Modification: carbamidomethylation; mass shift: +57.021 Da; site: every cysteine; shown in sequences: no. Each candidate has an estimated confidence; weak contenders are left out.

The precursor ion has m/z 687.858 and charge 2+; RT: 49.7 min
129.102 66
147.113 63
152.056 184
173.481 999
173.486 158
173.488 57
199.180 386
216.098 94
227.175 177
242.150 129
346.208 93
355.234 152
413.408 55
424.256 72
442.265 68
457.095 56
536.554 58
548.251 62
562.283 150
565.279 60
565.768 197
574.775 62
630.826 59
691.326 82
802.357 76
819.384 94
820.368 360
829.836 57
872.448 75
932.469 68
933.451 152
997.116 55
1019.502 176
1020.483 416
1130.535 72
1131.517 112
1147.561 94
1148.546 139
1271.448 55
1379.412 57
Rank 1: ILQSIEQ[Deamidated]SEQAK
P(correct): 99%
Formula: C58H99N15O23
Calculated mass: 1373.7038 Da
Explained intensity: 56%
Bond coverage: 8 of 11
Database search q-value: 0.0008
Taxon: Chlamydomonas reinhardtii
Order not fixed by the main ion series: S8-E9, Q10-A11
Peak identities: 129.102 (y1-H2O); 147.113 (y1); 199.180 (a2); 216.098 (int QS); 227.175 (b2); 242.150 (int LQ); 346.208 (y3); 355.234 (b3); 424.256 (b4-H2O); 442.265 (b4); 562.283 (y5); 565.768 (y10-H2O 2+); 574.775 (y10 2+); 691.326 (y6); 802.357 (y7-H2O); 820.368 (y7); 933.451 (y8); 1020.483 (y9); 1130.535 (y10-H2O); 1131.517 (y10-NH3); 1148.546 (y10)

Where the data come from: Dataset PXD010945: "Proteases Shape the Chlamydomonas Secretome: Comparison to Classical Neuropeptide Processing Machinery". The sample is from Chlamydomonas reinhardtii. Soluble mating secretome separated by SDS-PAGE, gel slices in-gel digested with trypsin; nanoUPLC C18 reversed-phase, 3-35% acetonitrile gradient, Orbitrap Fusion DDA; Mascot search. Conditions of this sample: material: soluble secretome of mating gametes; extract: SDS-PAGE gel slice, tryptic digest. Protein digestion was performed with trypsin. Data were collected with HCD fragmentation on Orbitrap Fusion.